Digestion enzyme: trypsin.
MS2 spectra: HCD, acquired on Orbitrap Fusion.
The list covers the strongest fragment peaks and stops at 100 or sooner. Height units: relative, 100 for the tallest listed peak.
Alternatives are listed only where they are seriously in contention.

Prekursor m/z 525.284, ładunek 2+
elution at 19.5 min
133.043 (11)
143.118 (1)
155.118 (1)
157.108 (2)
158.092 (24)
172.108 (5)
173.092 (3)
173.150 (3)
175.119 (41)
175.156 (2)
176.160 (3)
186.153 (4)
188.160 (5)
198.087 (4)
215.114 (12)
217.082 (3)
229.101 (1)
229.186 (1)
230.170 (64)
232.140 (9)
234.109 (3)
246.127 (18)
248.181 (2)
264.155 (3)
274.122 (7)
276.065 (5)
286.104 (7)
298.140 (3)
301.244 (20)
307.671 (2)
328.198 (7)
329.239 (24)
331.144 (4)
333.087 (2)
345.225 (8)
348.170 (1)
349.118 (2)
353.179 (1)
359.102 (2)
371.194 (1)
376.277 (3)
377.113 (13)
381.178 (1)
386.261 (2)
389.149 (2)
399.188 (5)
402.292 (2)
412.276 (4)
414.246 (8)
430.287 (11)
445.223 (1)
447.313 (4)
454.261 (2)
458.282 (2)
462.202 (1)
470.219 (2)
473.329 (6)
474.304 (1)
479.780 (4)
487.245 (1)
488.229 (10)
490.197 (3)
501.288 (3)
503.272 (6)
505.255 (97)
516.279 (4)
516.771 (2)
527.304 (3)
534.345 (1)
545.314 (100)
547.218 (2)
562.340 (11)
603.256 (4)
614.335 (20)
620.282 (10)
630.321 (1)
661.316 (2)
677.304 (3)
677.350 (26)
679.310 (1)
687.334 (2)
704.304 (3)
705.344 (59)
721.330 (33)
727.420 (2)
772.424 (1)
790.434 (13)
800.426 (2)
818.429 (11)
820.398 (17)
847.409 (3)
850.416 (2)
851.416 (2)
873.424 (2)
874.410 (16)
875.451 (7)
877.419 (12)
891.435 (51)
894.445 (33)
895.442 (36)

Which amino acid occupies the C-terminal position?
Arginine, written R.

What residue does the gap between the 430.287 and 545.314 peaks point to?
Here the gap is 115.027, a match for aspartate (D) with its residue mass of 115.027.

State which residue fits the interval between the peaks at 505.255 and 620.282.
The gap comes to 115.027. The residue that fits is aspartate (D), residue mass 115.027.

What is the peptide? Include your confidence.
[TMT6plex]-VTDC[Carbamidomethyl]LGR (secure)

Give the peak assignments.
ion	m/z
imm(C(cam))	133.043
y(1)-H2O	157.108
y(1)-NH3	158.092
y(1)	175.119
y(2)-NH3	215.114
int TD	217.082
whole tag	230.170
y(2)	232.140
int C[Carbamidomethyl]L-CO	246.127
int C[Carbamidomethyl]L	274.122
int DC[Carbamidomethyl]	276.065
a(1)	301.244
y(3)-NH3	328.198
b(1)	329.239
int C[Carbamidomethyl]LG	331.144
y(3)	345.225
int TDC[Carbamidomethyl]-H2O	359.102
int TDC[Carbamidomethyl]	377.113
int DC[Carbamidomethyl]L	389.149
a(2)	402.292
b(2)-H2O	412.276
b(2)	430.287
y(4)-H2O	487.245
y(4)-NH3	488.229
int TDC[Carbamidomethyl]L	490.197
y(4)	505.255
precursor-H2O²⁺	516.279
precursor-NH3²⁺	516.771
b(3)-H2O	527.304
b(3)	545.314
y(5)-NH3	603.256
y(5)	620.282
a(4)	677.350
b(4)-H2O	687.334
y(6)-NH3	704.304
b(4)	705.344
y(6)	721.330
a(5)	790.434
b(5)-H2O	800.426
b(5)	818.429
b(6)	875.451

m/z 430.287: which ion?
m/z 430.287 is due to b(2), that is, the first 2 residues (VT), charge 1+.

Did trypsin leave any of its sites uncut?
No site was missed.

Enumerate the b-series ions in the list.
b1, b2, b3, b4, b5 and b6.

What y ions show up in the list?
y1, y2, y3, y4, y5 and y6.